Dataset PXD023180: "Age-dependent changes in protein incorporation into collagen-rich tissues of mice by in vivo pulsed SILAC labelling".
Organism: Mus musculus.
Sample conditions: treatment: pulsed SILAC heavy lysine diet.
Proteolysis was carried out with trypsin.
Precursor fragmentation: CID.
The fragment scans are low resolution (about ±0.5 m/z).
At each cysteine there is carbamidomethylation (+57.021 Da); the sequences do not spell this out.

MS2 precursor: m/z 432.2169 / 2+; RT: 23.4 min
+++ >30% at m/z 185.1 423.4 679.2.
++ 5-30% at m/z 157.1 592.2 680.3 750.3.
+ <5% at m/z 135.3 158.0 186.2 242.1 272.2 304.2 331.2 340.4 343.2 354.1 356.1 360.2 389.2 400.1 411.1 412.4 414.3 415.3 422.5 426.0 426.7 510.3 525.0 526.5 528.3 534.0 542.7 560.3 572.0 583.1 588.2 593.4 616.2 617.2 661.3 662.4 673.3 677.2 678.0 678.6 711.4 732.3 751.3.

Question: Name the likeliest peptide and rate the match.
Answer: LASYM[Oxidation]EK[Label:13C(6)]
Estimated confidence: strong
Competing matches: -

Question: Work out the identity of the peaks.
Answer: [(157.1, "a2"), (185.1, "b2"), (272.2, "b3"), (331.2, "y5-18(2+)"), (423.4, "p-18(2+)"), (592.2, "y4"), (593.4, "y4 isotope"), (661.3, "y5-18"), (662.4, "y5-18 isotope"), (679.2, "y5"), (680.3, "y5 isotope"), (750.3, "y6"), (751.3, "y6 isotope")]